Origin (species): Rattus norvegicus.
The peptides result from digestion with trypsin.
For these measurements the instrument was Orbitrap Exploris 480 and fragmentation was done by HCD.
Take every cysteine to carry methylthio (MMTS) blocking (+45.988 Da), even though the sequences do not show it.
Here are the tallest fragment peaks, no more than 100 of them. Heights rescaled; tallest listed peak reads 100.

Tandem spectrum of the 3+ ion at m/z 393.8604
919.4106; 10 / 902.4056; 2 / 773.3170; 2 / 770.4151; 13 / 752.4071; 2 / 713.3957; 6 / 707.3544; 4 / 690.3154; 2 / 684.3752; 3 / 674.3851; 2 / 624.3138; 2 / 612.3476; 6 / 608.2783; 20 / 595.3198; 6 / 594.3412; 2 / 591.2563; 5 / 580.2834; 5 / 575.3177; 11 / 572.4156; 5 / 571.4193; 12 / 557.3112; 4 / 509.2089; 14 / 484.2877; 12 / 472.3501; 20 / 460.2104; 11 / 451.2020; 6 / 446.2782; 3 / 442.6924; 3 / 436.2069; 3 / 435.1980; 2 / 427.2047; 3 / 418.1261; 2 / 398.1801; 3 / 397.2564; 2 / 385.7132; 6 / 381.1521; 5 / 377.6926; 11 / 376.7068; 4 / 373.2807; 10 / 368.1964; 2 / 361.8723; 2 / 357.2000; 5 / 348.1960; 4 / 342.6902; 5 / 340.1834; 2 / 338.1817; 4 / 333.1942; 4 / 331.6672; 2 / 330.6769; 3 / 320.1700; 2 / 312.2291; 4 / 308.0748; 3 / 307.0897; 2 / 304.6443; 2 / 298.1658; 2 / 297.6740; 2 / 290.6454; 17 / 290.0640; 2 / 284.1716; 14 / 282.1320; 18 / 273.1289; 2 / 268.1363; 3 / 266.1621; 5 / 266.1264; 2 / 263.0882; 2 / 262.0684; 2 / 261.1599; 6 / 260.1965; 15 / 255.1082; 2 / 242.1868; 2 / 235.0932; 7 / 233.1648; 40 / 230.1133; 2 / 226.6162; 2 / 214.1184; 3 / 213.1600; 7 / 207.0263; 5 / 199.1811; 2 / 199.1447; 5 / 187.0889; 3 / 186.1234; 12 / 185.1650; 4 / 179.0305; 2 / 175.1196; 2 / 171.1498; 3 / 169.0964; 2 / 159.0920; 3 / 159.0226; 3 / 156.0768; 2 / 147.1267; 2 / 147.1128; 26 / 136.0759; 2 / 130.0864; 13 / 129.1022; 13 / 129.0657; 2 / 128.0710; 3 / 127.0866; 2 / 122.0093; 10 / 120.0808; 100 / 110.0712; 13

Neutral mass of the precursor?
With 1.00728 as the proton mass, (m/z − 1.00728) × 3 = 1178.559 Da.

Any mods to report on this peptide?
No, none to report.

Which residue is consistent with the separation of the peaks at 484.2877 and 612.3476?
gap=128.0599; residue=glutamine (Q); residue mass=128.0586

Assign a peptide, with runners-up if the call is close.
FICGTQSIHK, 0.99

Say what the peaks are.
m/z 147.11: y(1)
m/z 284.17: y(2)
m/z 397.26: y(3)
m/z 484.29: y(4)
m/z 612.35: y(5)
m/z 713.40: y(6)
m/z 357.20: y(6)++
m/z 770.42: y(7)
m/z 385.71: y(7)++
m/z 919.41: y(8)
m/z 460.21: y(8)++
m/z 261.16: b(2)
m/z 129.10: y(1)-H2O
m/z 130.09: y(1)-NH3
m/z 266.16: y(2)-H2O
m/z 594.34: y(5)-H2O
m/z 595.32: y(5)-NH3
m/z 297.67: y(5)-H2O++
m/z 298.17: y(5)-NH3++
m/z 348.20: y(6)-H2O++
m/z 752.41: y(7)-H2O
m/z 376.71: y(7)-H2O++
m/z 451.20: y(8)-H2O++
m/z 233.16: a(2)
m/z 179.03: int. CG-CO
m/z 207.03: int. CG
m/z 230.11: int. TQ
m/z 235.09: int. IC-CO
m/z 263.09: int. IC
m/z 290.06: int. CGT-H2O
m/z 308.07: int. CGT
m/z 320.17: int. SIH-H2O
m/z 338.18: int. SIH
m/z 110.07: Imm-H
m/z 120.08: Imm-F
Probable co-eluting peptide: AGHDQVVVLLK (3+), giving b(2) 129.07, y(2) 260.20, b(3) 266.13, y(3) 373.28, b(4) 381.15, y(4) 472.35, b(5) 509.21, y(5) 571.42, b(6) 608.28